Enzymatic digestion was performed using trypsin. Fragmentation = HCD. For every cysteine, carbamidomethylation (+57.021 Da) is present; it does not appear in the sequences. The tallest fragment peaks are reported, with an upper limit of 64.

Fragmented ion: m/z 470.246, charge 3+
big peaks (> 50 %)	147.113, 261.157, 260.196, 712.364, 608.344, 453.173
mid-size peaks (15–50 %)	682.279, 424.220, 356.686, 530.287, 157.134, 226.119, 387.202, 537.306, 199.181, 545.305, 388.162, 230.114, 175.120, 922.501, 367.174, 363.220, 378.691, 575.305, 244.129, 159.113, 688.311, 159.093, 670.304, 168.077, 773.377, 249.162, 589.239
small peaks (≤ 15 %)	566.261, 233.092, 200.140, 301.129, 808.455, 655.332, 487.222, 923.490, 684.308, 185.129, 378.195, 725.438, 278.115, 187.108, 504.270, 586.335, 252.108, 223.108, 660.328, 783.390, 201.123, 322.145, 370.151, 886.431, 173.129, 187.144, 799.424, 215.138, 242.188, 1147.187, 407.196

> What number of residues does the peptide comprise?
Its length is 12 residues.

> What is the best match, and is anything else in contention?
VSYHNSIALYNK
Confidence: 99%
Could also be: none

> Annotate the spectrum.
  147.113 y1
  159.113 a2
  187.108 b2
  244.129 y2-NH3
  261.157 y2
  370.151 int(SYH-H2O)
  388.162 int(SYH)
  407.196 y3-NH3
  424.220 y3
  530.287 y9^2
  537.306 y4
  608.344 y5
  655.332 y11^2
  670.304 b6-H2O
  688.311 b6
  783.390 b7-H2O
  808.455 y7
  922.501 y8

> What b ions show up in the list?
b2 and b6.

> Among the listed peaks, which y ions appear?
y1, y2, y3, y4, y5, y7, y8, y9 and y11.

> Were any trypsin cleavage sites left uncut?
Missed cleavages: none.